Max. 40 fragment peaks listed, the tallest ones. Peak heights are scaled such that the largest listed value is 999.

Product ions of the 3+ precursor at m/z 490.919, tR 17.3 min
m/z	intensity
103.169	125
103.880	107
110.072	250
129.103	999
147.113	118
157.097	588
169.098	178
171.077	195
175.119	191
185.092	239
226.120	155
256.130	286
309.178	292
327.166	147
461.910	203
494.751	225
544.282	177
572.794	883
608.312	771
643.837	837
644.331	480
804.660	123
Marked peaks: 175.119 y1 +R; 309.178 y5++; 494.751 y10++; 544.282 y11++ +V; 572.794 y12++ +G; 608.312 y13++ +A; 643.837 y14++ +A; 461.910 y15+++ +P; 185.092 b2 +SP; 256.130 b3 +A; 327.166 b4 +A; 157.097 a2; 169.098 int(PA)
Best match: SPAAGVAGGADASQRR (0.90)
PTMs: none | Formula: C58H99N23O22 | Monoisotopic mass: 1469.7335 Da | Matched intensity: 66% | Protein: Protein phosphatase 2C domain-containing protein (TGGT1_267100, S7VVP7) | Observed mass: 1469.735 Da | Order taken from the database: A7-D11, A12-R15

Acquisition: Taxonomy: Toxoplasma gondii GT1. Enzymatic digestion was performed using trypsin. Instrument | Q Exactive Plus.